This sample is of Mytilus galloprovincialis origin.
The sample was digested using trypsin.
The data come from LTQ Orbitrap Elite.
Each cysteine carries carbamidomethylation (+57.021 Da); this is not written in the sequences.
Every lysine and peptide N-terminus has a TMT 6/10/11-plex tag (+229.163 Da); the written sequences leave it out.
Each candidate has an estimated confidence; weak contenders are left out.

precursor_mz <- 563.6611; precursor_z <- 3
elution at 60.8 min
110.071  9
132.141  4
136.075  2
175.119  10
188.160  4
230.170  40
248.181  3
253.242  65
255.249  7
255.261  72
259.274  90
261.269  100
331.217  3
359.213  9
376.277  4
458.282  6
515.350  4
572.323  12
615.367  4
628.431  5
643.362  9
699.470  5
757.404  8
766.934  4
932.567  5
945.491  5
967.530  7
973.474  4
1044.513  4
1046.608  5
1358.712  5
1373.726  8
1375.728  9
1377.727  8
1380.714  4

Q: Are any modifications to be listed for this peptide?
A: Nope.

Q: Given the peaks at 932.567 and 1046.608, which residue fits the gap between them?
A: The observed gap, 114.041, agrees with the residue mass of asparagine (N), 114.043.

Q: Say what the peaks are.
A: 175.119 [y1 +R], 932.567 [y6], 1046.608 [y7 +N], 359.213 [b1 +E], 458.282 [b2 +V], 572.323 [b3 +N], 643.362 [b4 +A], 757.404 [b5 +N], 973.474 [b7 +SE], 1044.513 [b8 +A], 515.350 [y2-NH3], 628.431 [y3-NH3], 699.470 [y4-NH3], 331.217 [a1], 615.367 [a4], 230.170 [tag ion]

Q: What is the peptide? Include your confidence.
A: EVNANSEALKR 99%